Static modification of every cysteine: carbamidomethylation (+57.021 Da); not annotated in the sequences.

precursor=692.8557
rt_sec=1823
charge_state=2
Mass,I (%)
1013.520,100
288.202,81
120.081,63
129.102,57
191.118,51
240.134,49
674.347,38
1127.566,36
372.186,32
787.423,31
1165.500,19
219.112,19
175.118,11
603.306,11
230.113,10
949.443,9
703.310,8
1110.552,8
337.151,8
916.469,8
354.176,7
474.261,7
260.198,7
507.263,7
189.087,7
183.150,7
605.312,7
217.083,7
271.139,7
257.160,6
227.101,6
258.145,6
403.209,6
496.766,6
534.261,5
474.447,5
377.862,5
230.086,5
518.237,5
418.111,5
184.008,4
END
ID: EKNPELAEADLR (firm)
Precursor error: -1.8 ppm
Bonds covered: 9 of 11
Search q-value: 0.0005
Observed mass: 1383.697 Da
Order not fixed by the main ion series: E1-K2, A9-D10
Peak assignments: [(1013.520, "y9"), (288.202, "y2"), (240.134, "b2-H2O"), (674.347, "y6"), (1127.566, "y10"), (372.186, "b3"), (787.423, "y7"), (175.118, "y1"), (603.306, "y5"), (1110.552, "y10-NH3"), (916.469, "y8"), (354.176, "b3-H2O"), (474.261, "y4"), (507.263, "y9++"), (227.101, "internal-PE"), (258.145, "b2")]

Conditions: The sample was digested using trypsin. The spectra were recorded on Q Exactive.